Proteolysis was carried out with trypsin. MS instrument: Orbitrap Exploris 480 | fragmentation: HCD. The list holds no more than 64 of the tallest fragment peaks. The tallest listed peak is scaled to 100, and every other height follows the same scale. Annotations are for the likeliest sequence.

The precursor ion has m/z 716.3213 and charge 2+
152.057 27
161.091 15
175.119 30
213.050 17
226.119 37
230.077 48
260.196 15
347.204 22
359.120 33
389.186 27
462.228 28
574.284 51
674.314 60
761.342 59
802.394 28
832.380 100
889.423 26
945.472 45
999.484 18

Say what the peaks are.
ion	m/z
y(1)+	175.119
y(3)+	347.204
y(4)+	462.228
y(6)+	674.314
y(7)+	761.342
y(8)+	832.380
y(9)+	945.472
b(2)+	230.077
b(3)+	359.120
b(2)-NH3+	213.050

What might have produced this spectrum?
DNEQLASPDDTAR
Posterior probability: 0.99

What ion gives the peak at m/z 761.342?
The peak at m/z 761.342 belongs to y(7)+, i.e. the last 7 residues (SPDDTAR), charge 1+.

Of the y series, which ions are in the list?
y1, y3, y4, y6, y7, y8 and y9.

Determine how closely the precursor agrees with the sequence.
From the calculated m/z, 716.3210, an error of +0.5 ppm follows.

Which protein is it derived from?
Short-chain alcohol dehydrogenases SDR (Rmet_1035, Q1LPK5), residues 222 to 234.